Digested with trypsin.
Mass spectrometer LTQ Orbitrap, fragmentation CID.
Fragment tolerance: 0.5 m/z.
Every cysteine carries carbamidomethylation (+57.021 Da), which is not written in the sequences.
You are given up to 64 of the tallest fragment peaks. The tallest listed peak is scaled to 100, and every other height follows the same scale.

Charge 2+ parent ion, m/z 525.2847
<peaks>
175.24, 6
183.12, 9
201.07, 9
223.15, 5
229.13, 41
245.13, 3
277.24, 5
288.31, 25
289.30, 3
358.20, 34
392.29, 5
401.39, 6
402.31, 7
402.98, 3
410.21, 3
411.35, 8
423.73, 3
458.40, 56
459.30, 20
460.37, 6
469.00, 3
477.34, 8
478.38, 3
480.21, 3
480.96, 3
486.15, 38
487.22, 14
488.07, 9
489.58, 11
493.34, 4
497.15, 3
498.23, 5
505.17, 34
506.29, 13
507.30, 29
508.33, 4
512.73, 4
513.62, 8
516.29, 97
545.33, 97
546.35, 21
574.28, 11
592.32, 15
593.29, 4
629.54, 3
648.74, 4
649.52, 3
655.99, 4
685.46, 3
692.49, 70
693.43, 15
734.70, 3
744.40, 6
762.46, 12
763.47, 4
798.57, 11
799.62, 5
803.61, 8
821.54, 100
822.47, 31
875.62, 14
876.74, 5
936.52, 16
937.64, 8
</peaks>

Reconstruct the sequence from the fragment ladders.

The neutral mass calculated from the precursor m/z 525.2847 and charge 2+ is 1048.555 Da.

The y ions, taken from the C-terminus, build up from water plus a proton (19.018):
y1 175.24: +156.22 = R
y2 288.31: +113.07 = L/I
y3 401.39: +113.08 = L/I
y4 458.40: +57.01 = G
y5 545.33: +86.93 = S
y6 692.49: +147.16 = F
y7 821.54: +129.05 = E
y8 936.52: +114.98 = D
Interval from the last y ion to the full peptide (MH+): 113.04 = L/I

We read the b series from the N-terminus, starting from a proton (1.007):
b2 229.13: +228.12 = a mass that would fit D + L/I, or E + V, or M + P, or N + N
b3 358.20: +129.07 = E
b4 505.17: +146.97 = F
b5 592.32: +87.15 = S
b7 762.46: +170.14 = a mass that would fit A + V, or G + L/I
b8 875.62: +113.16 = L/I
From the last b ion to the whole peptide (MH+, less water): 155.93 = R

The sequence assigned to this spectrum is LDEFSGILR, and its computed mass is 1048.555 Da. The ladders do not distinguish L from I.

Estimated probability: 99%
Annotated peaks: 175.24 -> y1 | 201.07 -> a2 | 229.13 -> b2 | 288.31 -> y2 | 358.20 -> b3 | 401.39 -> y3 | 411.35 -> y7(2+) | 458.40 -> y4 | 459.30 -> y4 iso1 | 477.34 -> a4 | 505.17 -> b4 | 506.29 -> b4 iso1 | 516.29 -> precursor-18(2+) | 545.33 -> y5 | 546.35 -> y5 iso1 | 574.28 -> b5-18 | 592.32 -> b5 | 593.29 -> b5 iso1 | 692.49 -> y6 | 693.43 -> y6 iso1 | 744.40 -> b7-18 | 762.46 -> b7 | 763.47 -> b7 iso1 | 821.54 -> y7 | 822.47 -> y7 iso1 | 875.62 -> b8 | 876.74 -> b8 iso1 | 936.52 -> y8 | 937.64 -> y8 iso1